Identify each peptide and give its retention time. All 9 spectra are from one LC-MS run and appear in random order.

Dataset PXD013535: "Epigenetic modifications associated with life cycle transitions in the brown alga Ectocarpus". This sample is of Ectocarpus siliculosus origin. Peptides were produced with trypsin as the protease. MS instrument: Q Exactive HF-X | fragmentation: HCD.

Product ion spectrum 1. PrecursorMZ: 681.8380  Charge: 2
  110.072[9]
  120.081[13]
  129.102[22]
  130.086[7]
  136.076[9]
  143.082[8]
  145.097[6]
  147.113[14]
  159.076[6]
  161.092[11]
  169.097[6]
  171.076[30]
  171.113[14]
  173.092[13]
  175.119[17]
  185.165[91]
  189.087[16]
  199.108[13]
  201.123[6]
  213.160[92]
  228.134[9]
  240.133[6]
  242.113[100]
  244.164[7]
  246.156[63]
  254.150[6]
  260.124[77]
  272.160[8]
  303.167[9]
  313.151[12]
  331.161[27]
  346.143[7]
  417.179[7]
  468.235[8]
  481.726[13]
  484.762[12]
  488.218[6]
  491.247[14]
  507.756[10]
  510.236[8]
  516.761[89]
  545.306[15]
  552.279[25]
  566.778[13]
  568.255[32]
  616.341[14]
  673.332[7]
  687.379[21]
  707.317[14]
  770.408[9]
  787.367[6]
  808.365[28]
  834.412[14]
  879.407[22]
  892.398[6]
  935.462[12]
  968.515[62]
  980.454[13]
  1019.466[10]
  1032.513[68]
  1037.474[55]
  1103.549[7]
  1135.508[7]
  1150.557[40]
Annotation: 175.119 -> y1 | 246.156 -> y2 | 545.306 -> y5 | 616.341 -> y6 | 687.379 -> y7 | 834.412 -> y8 | 935.462 -> y9 | 468.235 -> y9++ | 1032.513 -> y10 | 516.761 -> y10++ | 1103.549 -> y11 | 552.279 -> y11++ | 189.087 -> b2 | 260.124 -> b3 | 331.161 -> b4 | 968.515 -> y10-CH4SO | 484.762 -> y10-CH4SO++ | 507.756 -> y10-H2O++ | 171.076 -> b2-H2O | 242.113 -> b3-H2O | 313.151 -> b4-H2O | 161.092 -> a2 | 303.167 -> a4 | 143.082 -> int. AA | 145.097 -> int. TA-CO | 169.097 -> int. AP | 171.113 -> int. PT-CO | 173.092 -> int. TA | 199.108 -> int. PT | 240.133 -> int. AAP | 346.143 -> int. PTM[+15.9949] | 417.179 -> int. APTM[+15.9949] | 488.218 -> int. PTM[+15.9949]AA
Matches:
- STAAPTM[+15.9949]AAALDAR (prob. 99%)
Retention time: 36.6 min

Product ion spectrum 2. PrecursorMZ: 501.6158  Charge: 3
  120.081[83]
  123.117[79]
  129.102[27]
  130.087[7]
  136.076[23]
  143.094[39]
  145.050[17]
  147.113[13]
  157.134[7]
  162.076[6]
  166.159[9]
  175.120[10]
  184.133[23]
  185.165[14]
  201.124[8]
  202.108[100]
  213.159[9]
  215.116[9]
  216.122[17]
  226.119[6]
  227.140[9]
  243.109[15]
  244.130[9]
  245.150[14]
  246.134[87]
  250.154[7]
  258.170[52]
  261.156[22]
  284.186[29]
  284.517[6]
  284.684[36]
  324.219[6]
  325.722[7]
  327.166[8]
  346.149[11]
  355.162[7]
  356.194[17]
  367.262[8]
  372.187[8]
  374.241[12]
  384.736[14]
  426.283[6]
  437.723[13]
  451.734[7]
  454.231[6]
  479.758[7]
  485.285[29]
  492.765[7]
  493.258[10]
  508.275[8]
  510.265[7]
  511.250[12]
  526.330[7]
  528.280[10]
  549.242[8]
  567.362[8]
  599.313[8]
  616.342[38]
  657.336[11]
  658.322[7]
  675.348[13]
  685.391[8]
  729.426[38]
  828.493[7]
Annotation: 147.113 -> y1 | 261.156 -> y2 | 374.241 -> y3 | 616.342 -> y5 | 729.426 -> y6 | 828.493 -> y7 | 372.187 -> b4 | 528.280 -> b6 | 675.348 -> b7 | 129.102 -> y1-H2O | 130.087 -> y1-NH3 | 244.130 -> y2-NH3 | 599.313 -> y5-NH3 | 355.162 -> b4-NH3 | 454.231 -> b5-NH3 | 510.265 -> b6-H2O | 511.250 -> b6-NH3 | 657.336 -> b7-H2O | 658.322 -> b7-NH3 | 356.194 -> int. INQ | 120.081 -> F immonium
Matches:
- QSGVVGFVINQLNK (prob. 99%)
Retention time: 76.5 min

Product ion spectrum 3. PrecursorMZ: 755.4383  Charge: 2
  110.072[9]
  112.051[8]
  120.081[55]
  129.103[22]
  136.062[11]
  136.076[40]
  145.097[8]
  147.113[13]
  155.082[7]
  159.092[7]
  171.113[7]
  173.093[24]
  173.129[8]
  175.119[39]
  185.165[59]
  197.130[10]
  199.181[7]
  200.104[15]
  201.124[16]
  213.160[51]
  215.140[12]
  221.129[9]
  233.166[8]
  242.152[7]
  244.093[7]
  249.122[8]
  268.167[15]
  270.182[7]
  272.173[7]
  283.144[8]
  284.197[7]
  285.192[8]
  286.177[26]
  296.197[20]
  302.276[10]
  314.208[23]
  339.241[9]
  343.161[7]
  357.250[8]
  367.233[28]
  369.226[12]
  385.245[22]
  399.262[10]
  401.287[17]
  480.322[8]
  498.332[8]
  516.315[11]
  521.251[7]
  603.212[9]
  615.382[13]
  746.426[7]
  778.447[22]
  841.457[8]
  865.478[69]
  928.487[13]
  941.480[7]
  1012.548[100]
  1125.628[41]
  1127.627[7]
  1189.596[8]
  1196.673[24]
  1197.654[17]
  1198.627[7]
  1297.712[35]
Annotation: 175.119 -> y1 | 401.287 -> y3 | 516.315 -> y4 | 615.382 -> y5 | 778.447 -> y6 | 865.478 -> y7 | 1012.548 -> y8 | 1125.628 -> y9 | 1196.673 -> y10 | 1297.712 -> y11 | 213.160 -> b2 | 314.208 -> b3 | 385.245 -> b4 | 498.332 -> b5 | 296.197 -> b3-H2O | 367.233 -> b4-H2O | 480.322 -> b5-H2O | 185.165 -> a2 | 357.250 -> a4 | 746.426 -> precursor-H2O++ | 145.097 -> int. TA-CO | 155.082 -> int. TA-H2O | 173.093 -> int. TA | 197.130 -> int. LT-H2O | 215.140 -> int. LT | 268.167 -> int. LTA-H2O | 286.177 -> int. LTA | 399.262 -> int. LTAL | 120.081 -> F immonium | 136.076 -> Y immonium
Matches:
- VLTALFSYVDLIR (prob. 99%)
Retention time: 99.4 min

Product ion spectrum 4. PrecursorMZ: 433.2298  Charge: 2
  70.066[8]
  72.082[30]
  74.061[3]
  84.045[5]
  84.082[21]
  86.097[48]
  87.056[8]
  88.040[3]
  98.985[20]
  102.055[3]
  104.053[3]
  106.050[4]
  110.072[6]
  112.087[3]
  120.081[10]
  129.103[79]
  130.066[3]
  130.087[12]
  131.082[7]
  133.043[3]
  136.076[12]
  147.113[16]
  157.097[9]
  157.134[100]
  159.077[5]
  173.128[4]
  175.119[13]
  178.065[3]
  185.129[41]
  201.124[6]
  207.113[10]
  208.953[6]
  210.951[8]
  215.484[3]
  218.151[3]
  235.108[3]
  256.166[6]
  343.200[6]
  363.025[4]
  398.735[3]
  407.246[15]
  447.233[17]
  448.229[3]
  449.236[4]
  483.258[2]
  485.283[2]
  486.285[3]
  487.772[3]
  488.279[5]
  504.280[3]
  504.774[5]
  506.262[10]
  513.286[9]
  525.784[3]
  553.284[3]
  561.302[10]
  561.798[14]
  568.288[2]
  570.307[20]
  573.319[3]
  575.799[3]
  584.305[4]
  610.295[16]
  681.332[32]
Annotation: 175.119 -> y1 | 447.233 -> y4 | 610.295 -> y5 | 681.332 -> y6 | 185.129 -> b2 | 256.166 -> b3 | 157.134 -> a2 | 74.061 -> T immonium | 86.097 -> L/I immonium | 87.056 -> N immonium | 112.087 -> R-NH3 immonium | 136.076 -> Y immonium
Matches:
- AIAYGNTR (prob. 95%)
Retention time: 24.5 min

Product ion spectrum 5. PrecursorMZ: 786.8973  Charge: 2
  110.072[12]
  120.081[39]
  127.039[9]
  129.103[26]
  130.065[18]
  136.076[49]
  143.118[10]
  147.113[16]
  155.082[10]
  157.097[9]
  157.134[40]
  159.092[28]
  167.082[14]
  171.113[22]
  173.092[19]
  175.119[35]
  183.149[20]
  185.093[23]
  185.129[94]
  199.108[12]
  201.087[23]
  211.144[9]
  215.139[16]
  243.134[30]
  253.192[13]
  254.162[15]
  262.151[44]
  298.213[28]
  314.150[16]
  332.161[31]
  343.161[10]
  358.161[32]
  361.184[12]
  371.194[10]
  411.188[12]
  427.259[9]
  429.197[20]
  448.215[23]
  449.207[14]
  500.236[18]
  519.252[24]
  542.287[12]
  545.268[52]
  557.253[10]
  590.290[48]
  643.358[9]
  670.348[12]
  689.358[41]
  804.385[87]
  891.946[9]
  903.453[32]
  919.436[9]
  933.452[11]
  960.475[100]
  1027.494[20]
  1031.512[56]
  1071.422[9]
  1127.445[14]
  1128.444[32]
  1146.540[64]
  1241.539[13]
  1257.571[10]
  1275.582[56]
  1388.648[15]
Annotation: 175.119 -> y1 | 361.184 -> y3 | 448.215 -> y4 | 519.252 -> y5 | 590.290 -> y6 | 689.358 -> y7 | 804.385 -> y8 | 903.453 -> y9 | 960.475 -> y10 | 1031.512 -> y11 | 1146.540 -> y12 | 1275.582 -> y13 | 185.129 -> b2 | 298.213 -> b3 | 427.259 -> b4 | 542.287 -> b5 | 670.348 -> b7 | 1257.571 -> y13-H2O | 157.134 -> a2 | 129.103 -> int. GV-CO | 143.118 -> int. VA-CO | 157.097 -> int. GV | 171.113 -> int. VA | 215.139 -> int. IE-CO | 243.134 -> int. IE | 343.161 -> int. DAGV | 358.161 -> int. IED | 371.194 -> int. GVDV | 429.197 -> int. AIED
Matches:
- LAIEDAGVDVAASGER (prob. 99%)
Retention time: 58.2 min

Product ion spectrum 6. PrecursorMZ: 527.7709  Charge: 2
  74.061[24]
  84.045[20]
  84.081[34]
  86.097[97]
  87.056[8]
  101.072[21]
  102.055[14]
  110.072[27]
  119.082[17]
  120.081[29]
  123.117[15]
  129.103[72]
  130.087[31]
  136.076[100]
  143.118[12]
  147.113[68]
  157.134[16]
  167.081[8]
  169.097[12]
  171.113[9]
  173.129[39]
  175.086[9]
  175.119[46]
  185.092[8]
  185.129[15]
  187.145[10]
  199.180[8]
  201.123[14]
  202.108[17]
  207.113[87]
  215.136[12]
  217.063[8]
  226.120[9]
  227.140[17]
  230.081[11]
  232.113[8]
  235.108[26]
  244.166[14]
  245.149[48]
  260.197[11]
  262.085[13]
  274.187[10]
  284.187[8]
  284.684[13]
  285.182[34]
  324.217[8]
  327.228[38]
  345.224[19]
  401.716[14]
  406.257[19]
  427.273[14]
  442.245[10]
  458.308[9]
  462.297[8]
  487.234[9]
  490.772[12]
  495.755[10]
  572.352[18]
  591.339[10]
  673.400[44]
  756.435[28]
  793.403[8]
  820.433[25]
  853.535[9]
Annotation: 175.119 -> y1 | 274.187 -> y2 | 345.224 -> y3 | 458.308 -> y4 | 572.352 -> y5 | 673.400 -> y6 | 820.433 -> y7 | 235.108 -> b2 | 756.435 -> y7-CH4SO | 401.716 -> y7-H2O++ | 207.113 -> a2 | 74.061 -> T immonium | 86.097 -> L/I immonium | 87.056 -> N immonium | 136.076 -> Y immonium
Matches:
- AYM[+15.9949]TNLAVR (prob. 99%)
Retention time: 35.9 min

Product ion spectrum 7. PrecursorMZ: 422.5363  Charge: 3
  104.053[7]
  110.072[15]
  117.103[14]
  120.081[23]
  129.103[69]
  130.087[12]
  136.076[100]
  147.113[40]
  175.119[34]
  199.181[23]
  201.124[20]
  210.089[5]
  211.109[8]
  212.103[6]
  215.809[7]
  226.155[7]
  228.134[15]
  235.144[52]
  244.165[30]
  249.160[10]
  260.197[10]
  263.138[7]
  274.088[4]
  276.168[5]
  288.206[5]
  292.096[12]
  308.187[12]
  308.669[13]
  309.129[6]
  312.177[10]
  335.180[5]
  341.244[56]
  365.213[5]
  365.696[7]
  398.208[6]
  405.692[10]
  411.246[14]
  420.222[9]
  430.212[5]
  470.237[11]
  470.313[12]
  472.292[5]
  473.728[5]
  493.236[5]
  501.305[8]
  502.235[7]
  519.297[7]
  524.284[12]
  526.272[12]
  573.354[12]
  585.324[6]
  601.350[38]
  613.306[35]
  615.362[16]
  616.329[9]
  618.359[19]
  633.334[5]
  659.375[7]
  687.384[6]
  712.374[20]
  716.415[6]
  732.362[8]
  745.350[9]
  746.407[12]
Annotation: 175.119 -> y1 | 312.177 -> y2 | 411.246 -> y3 | 526.272 -> y4 | 613.306 -> y5 | 712.374 -> y6 | 430.212 -> y7++ | 473.728 -> y8++ | 502.235 -> y9++ | 263.138 -> b2 | 398.208 -> y7-CH4SO++ | 470.237 -> y9-CH4SO++ | 493.236 -> y9-H2O++ | 235.144 -> a2 | 274.088 -> int. GSM[+15.9949]-H2O | 292.096 -> int. GSM[+15.9949] | 104.053 -> M immonium | 110.072 -> H immonium | 136.076 -> Y immonium
Matches:
- YVGSM[+15.9949]VSDVHR (prob. 99%)
Retention time: 25.8 min

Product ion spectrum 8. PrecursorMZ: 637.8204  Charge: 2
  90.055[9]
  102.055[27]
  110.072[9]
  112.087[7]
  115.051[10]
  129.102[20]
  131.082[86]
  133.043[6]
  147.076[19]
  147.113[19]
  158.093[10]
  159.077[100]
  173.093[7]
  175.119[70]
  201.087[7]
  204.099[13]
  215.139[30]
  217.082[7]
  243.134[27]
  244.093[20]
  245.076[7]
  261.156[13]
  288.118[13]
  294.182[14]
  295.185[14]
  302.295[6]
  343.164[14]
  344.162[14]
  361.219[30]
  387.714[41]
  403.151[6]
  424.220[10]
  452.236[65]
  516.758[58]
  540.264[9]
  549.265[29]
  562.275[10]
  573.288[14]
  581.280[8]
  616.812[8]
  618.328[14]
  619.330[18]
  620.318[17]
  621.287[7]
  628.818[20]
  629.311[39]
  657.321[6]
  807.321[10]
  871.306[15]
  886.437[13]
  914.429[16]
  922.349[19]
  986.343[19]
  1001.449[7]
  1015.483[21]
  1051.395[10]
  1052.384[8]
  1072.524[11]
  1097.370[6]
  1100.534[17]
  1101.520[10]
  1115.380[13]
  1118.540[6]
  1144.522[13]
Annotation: 175.119 -> y1 | 361.219 -> y3 | 618.328 -> y5 | 387.714 -> y6++ | 452.236 -> y7++ | 516.758 -> y8++ | 581.280 -> y9++ | 243.134 -> b2 | 657.321 -> b5 | 914.429 -> b7 | 1001.449 -> b8 | 1100.534 -> b9 | 158.093 -> y1-NH3 | 886.437 -> y7-NH3 | 1015.483 -> y8-NH3 | 1144.522 -> y9-NH3 | 215.139 -> a2 | 1072.524 -> a9 | 628.818 -> precursor-H2O++ | 629.311 -> precursor-NH3++ | 217.082 -> int. ES | 102.055 -> E immonium | 112.087 -> R-NH3 immonium
Matches:
- IEEERQESVR (prob. 99%)
Retention time: 20.3 min

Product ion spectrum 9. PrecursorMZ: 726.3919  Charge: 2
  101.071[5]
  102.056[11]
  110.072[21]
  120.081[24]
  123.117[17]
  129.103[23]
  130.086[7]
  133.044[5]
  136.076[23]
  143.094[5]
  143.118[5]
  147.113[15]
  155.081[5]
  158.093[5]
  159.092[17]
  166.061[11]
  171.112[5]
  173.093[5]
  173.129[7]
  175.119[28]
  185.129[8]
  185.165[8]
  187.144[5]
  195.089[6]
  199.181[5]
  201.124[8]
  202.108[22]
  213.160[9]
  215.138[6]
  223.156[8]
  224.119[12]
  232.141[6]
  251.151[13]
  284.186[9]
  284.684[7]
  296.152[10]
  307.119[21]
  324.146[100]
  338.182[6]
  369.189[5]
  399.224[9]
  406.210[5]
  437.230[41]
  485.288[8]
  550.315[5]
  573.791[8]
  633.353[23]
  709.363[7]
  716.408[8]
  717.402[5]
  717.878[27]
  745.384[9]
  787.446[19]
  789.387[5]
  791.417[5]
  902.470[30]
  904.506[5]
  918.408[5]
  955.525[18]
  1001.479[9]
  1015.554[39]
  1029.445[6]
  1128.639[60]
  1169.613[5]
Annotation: 175.119 -> y1 | 232.141 -> y2 | 716.408 -> y7 | 787.446 -> y8 | 902.470 -> y9 | 1015.554 -> y10 | 1128.639 -> y11 | 633.353 -> y12++ | 324.146 -> b2 | 437.230 -> b3 | 550.315 -> b4 | 158.093 -> y1-NH3 | 296.152 -> a2 | 717.878 -> precursor-NH3++ | 185.165 -> int. IV-CO | 213.160 -> int. IV | 223.156 -> int. HL-CO | 251.151 -> int. HL | 101.071 -> Q immonium | 110.072 -> H immonium | 159.092 -> W immonium
Matches:
- WHLIDASGQIVGR (prob. 99%)
Retention time: 58.9 min